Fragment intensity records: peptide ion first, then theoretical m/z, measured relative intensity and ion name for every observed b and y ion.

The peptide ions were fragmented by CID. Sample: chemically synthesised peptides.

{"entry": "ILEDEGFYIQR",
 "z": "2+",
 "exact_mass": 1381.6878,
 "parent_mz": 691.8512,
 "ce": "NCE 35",
 "mz": [227.175,303.178,356.218,363.700,392.211,416.262,456.732,471.245,514.246,578.767,579.325,600.288,635.309,657.309,726.393,783.415,804.377,912.457,967.441,1027.484,1080.525,1156.527,1208.583,1269.611],
 "intensity": [16.0,20.8,9.6,0.2,0.2,37.5,0.4,13.5,1.6,12.5,90.9,20.9,22.9,10.2,27.6,93.6,26.8,33.2,19.8,58.7,17.3,100.0,12.4,5.5],
 "annotation": ["b2","y2","b3","y5++","y6++","y3","y7++","b4","y8++","y9++","y4","b5","y10++","b6","y5","y6","b7","y7","b8","y8","b9","y9","b10","y10"]}

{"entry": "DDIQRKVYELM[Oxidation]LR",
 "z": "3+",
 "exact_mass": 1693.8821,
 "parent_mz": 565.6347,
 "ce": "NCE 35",
 "mz": [175.119,218.123,231.061,274.665,288.203,314.656,339.186,344.145,378.704,428.238,435.238,470.252,472.204,509.769,534.299,548.323,574.291,612.350,628.305,630.833,676.379,677.365,704.350,732.921,756.400,760.893,790.435,840.428,855.468,939.497,1018.532,1067.592,1147.574,1260.658],
 "intensity": [12.0,1.3,7.2,2.0,10.9,2.8,4.9,7.7,6.2,60.0,24.5,18.6,15.1,20.0,18.3,100.0,11.5,23.7,46.5,18.2,82.9,68.7,12.2,24.7,42.9,12.7,8.9,83.4,11.7,10.5,1.8,1.1,0.7,0.1],
 "annotation": ["y1","y3++","b2","y4++","y2","b5++","y5++","b3","b6++","b7++","y3","y7++","b4","b8++","y8++","y4","b9++","y9++","b5","b10++","y10++","y5","b11++","y11++","b6","b12++","y12++","y6","b7","y7","b8","y8","b9","b10"]}

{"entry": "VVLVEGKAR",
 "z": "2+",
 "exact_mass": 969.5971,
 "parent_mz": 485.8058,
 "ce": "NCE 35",
 "mz": [175.119,199.144,216.140,246.156,280.661,312.228,330.195,363.231,374.251,386.737,411.297,431.272,436.272,540.339,560.315,597.361,659.383,725.456,772.468,796.493,871.536],
 "intensity": [2.5,18.7,1.7,4.2,2.5,20.8,5.0,0.1,2.3,100.0,5.6,23.9,20.1,3.1,42.8,0.9,38.9,1.5,51.4,3.8,1.0],
 "annotation": ["y1","b2","y4++","y2","y5++","b3","y6++","b7++","y3","y7++","b4","y4","y8++","b5","y5","b6","y6","b7","y7","b8","y8"]}

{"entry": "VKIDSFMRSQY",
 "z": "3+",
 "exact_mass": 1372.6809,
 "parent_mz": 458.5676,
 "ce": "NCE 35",
 "mz": [171.131,182.081,228.171,272.160,277.140,310.140,341.255,342.660,345.695,397.172,411.215,416.195,489.265,517.224,532.781,543.314,553.273,573.766,596.811,637.814,684.313,690.382,821.423,831.382,918.414,977.524,1064.556],
 "intensity": [0.2,17.7,2.1,0.4,0.2,0.7,0.6,6.4,20.3,10.6,9.2,3.2,14.4,0.5,6.3,4.1,10.9,5.3,100.0,2.5,16.0,11.9,0.1,0.3,0.1,0.1,0.1],
 "annotation": ["b3++","y1","b2","b5++","y4++","y2","b3","y5++","b6++","y3","b7++","y6++","b8++","y8++","b9++","b5","y4","y9++","b10++","y10++","y5","b6","b7","y6","y7","b8","b9"]}

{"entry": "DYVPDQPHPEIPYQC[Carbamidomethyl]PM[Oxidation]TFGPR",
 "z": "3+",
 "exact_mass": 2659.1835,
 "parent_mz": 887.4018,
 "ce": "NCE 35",
 "mz": [272.172,279.098,329.193,378.166,411.202,475.219,476.262,491.218,525.238,555.247,577.309,589.759,590.246,636.779,646.301,685.305,718.304,741.847,776.359,806.368,815.357,821.397,840.389,920.404,923.424,952.416,971.951,981.428,1035.980,1042.448,1049.469,1092.972,1093.493,1109.487,1142.020,1166.506,1178.511,1191.554,1195.017,1243.543,1272.550,1273.086,1291.595,1369.603,1482.687,1551.711,1611.729,1679.770,1708.782,1839.801],
 "intensity": [0.1,4.5,0.6,4.4,0.3,0.1,0.4,0.7,0.3,1.2,0.6,0.1,0.3,0.4,0.4,11.7,0.8,0.7,0.9,0.9,0.9,5.7,3.0,3.9,1.4,0.5,5.0,2.7,1.5,0.4,0.4,0.7,1.4,1.1,100.0,1.5,0.4,5.0,0.4,0.1,0.6,0.6,4.9,0.6,0.1,0.4,0.1,0.2,0.1,0.2],
 "annotation": ["y2","b2","y3","b3","y7++","b4","y4","y8++","b9++","y9++","y5","b10++","b5","y10++","b11++","y11++","b6","y12++","b13++","y13++","b7","y7","b14++","b15++","y15++","b8","y16++","y8","y17++","b17++","b9","b18++","y18++","y9","y19++","b19++","b10","y20++","b20++","b21++","y10","y21++","b11","y11","y12","b13","y13","b14","y14","b15"]}

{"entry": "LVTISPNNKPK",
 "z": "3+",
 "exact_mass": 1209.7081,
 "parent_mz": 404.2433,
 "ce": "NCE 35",
 "mz": [147.113,186.634,213.160,243.655,244.166,300.677,314.207,349.203,392.719,427.292,449.261,484.282,486.303,514.324,532.809,549.319,600.346,611.376,697.399,725.419,784.431,897.515,967.557],
 "intensity": [1.0,13.9,100.0,0.4,6.4,0.4,8.1,14.3,64.0,1.5,18.3,0.5,6.4,1.6,4.9,21.5,1.6,0.6,3.3,0.1,5.4,1.0,0.1],
 "annotation": ["y1","y3++","b2","y4++","y2","y5++","b3","y6++","y7++","b4","y8++","b9++","y4","b5","b10++","y10++","y5","b6","y6","b7","y7","y8","b9"]}

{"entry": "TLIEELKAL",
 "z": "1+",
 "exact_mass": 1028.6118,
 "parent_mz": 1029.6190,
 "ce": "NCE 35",
 "mz": [328.223,331.234,444.318,457.266,573.361,586.308,699.392,702.403,815.487,827.487,898.524,928.571],
 "intensity": [1.0,2.6,3.5,3.7,2.0,19.3,31.8,2.1,2.5,12.4,100.0,0.1],
 "annotation": ["b3","y3","y4","b4","y5","b5","b6","y6","y7","b7","b8","y8"]}

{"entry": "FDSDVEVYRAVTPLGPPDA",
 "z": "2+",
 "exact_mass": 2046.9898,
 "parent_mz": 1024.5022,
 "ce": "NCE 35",
 "mz": [302.135,350.135,399.187,456.209,465.162,547.304,556.256,564.230,569.293,641.309,666.346,678.370,693.273,740.359,767.393,792.341,792.425,825.412,849.938,866.462,873.938,893.455,922.465,937.499,950.968,955.404,979.978,1093.600,1111.505,1182.543,1256.663,1281.611,1355.732,1382.659,1479.711,1484.774,1583.843,1592.796,1649.817,1698.870,1746.870,1785.902],
 "intensity": [2.0,0.8,18.8,14.5,1.5,1.0,0.5,1.8,3.0,0.7,81.2,3.3,4.9,2.1,72.9,5.6,5.6,3.8,4.2,4.7,4.6,2.3,14.0,11.2,7.7,8.8,30.8,10.1,12.9,6.7,9.7,79.0,6.3,100.0,0.1,2.3,1.4,18.3,14.1,0.1,0.2,0.2],
 "annotation": ["y3","b3","y4","y5","b4","y11++","b9++","b5","y6","b11++","y7","y13++","b6","b13++","y8","b7","y15++","b15++","y16++","y9","b16++","y17++","b17++","y10","y18++","b8","b18++","y11","b9","b10","y12","b11","y13","b12","b13","y14","y15","b14","b15","y16","b16","y17"]}

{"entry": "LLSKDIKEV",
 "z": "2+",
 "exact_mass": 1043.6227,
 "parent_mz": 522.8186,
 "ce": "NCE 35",
 "mz": [221.655,227.175,244.658,247.129,279.168,314.207,366.219,375.224,399.758,409.735,442.302,464.279,466.277,488.308,557.329,603.335,670.413,731.430,798.508,818.462,927.551,931.546],
 "intensity": [0.1,25.6,0.6,7.9,2.8,5.1,2.2,12.6,14.1,41.6,9.1,100.0,15.9,37.0,43.7,16.5,31.0,12.8,38.0,81.2,3.6,5.0],
 "annotation": ["b4++","b2","y4++","y2","b5++","b3","y6++","y3","b7++","y7++","b4","b8++","y8++","y4","b5","y5","b6","y6","b7","y7","b8","y8"]}

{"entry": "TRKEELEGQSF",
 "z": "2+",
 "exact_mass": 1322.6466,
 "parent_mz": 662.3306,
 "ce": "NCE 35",
 "mz": [253.118,258.156,322.672,379.214,381.177,386.251,438.198,443.735,472.246,515.294,536.275,567.241,579.791,644.336,680.325,757.420,809.368,886.463,938.410,943.484,1066.505,1071.543,1158.575,1222.606],
 "intensity": [42.7,7.5,0.1,3.1,9.2,10.8,4.4,4.0,7.0,20.2,65.8,8.1,100.0,58.3,6.0,42.0,3.9,80.3,1.8,36.1,6.5,76.1,2.9,0.1],
 "annotation": ["y2","b2","b5++","b6++","y3","b3","y4","b7++","b8++","b4","b9++","y5","b10++","b5","y6","b6","y7","b7","y8","b8","y9","b9","b10","y10"]}

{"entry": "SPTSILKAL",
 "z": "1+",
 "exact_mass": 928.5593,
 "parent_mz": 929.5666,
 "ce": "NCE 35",
 "mz": [286.140,331.234,373.172,444.318,486.256,557.402,599.340,644.434,727.435,745.482,798.472,842.535],
 "intensity": [1.1,2.6,1.8,4.9,9.8,4.3,32.7,2.8,25.1,5.0,100.0,0.8],
 "annotation": ["b3","y3","b4","y4","b5","y5","b6","y6","b7","y7","b8","y8"]}

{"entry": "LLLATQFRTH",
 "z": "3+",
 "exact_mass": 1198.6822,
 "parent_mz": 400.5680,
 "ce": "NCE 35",
 "mz": [129.066,156.077,207.116,227.175,257.124,280.651,340.259,344.680,395.204,411.297,413.226,430.722,472.290,487.264,512.344,522.814,543.806,560.294,640.403,688.353,787.471,789.400,860.437],
 "intensity": [0.1,0.4,0.1,12.2,0.1,0.1,1.6,0.4,0.1,0.3,0.3,11.7,0.1,100.0,0.1,0.2,5.2,1.2,0.1,0.2,0.1,0.2,0.1],
 "annotation": ["y2++","y1","y3++","b2","y2","y4++","b3","y5++","y6++","b4","y3","y7++","b8++","y8++","b5","b9++","y9++","y4","b6","y5","b7","y6","y7"]}

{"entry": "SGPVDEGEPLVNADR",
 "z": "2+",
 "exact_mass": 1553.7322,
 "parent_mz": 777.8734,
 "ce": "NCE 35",
 "mz": [242.114,290.146,341.182,361.183,456.209,457.241,475.226,550.273,574.294,585.251,642.273,657.320,687.378,705.847,734.357,771.316,784.431,868.368,913.474,970.495,981.452,1080.521,1099.538,1194.564,1214.565,1265.601,1313.633,1380.628,1410.686,1467.707],
 "intensity": [2.8,2.6,4.9,6.2,16.7,3.4,40.5,4.5,13.5,14.5,13.1,3.9,3.6,90.3,8.0,8.9,100.0,3.8,17.1,50.0,8.8,31.9,30.6,4.6,29.3,2.6,3.6,7.1,1.5,0.2],
 "annotation": ["b3","y2","b4","y3","b5","y8++","y4","y10++","y5","b6","b7","y12++","y6","y13++","y14++","b8","y7","b9","y8","y9","b10","b11","y10","b12","y11","b13","y12","b14","y13","y14"]}